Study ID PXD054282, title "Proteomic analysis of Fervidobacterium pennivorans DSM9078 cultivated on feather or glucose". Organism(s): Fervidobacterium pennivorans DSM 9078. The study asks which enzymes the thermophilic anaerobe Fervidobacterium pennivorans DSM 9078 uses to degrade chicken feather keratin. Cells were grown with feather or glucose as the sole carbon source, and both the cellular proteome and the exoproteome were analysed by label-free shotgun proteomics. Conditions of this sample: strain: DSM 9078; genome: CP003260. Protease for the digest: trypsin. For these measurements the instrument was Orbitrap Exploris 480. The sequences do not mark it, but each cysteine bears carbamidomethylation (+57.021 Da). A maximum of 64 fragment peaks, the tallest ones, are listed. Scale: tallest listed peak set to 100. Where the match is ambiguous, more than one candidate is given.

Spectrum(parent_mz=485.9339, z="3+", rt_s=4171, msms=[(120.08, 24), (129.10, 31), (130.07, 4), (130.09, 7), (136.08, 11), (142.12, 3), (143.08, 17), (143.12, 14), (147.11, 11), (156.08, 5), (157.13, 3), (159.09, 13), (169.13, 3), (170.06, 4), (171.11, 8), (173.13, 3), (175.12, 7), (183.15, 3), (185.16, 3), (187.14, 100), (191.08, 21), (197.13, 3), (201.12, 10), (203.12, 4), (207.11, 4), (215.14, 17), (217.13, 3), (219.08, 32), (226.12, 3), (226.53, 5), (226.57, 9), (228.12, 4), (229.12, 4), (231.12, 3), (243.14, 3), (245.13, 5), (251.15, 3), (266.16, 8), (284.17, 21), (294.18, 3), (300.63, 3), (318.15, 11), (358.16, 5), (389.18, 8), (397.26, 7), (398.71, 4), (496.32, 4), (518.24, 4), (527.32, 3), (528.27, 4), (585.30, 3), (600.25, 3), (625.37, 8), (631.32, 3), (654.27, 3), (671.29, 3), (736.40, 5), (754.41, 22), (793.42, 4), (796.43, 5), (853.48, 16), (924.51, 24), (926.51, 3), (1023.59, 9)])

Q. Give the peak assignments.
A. y1 +K = 147.11; y2 +H = 284.17; y3 +I = 397.26; y4 +V = 496.32; y5 +E = 625.37; y6 +E = 754.41; y7 +V = 853.48; y8 +A = 924.51; y9 +V = 1023.59; b2 +TL = 215.14; y1-18 = 129.10; y1-17 = 130.09; y2-18 = 266.16; y6-18 = 736.40; b2-18 = 197.13; b6-18 = 585.30; a2 = 187.14; int. VA-28 = 143.12; int. VA = 171.11; int. LS-28 = 173.13; int. SM-28 = 191.08; int. LS = 201.12; int. MV-28 = 203.12; int. SM = 219.08; int. VE = 229.12; int. MV = 231.12; int. IH = 251.15; int. SMV = 318.15; int. SMVA = 389.18

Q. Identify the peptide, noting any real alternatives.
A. TLSMVAVEEVIHK
How sure: 99%

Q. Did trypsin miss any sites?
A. No.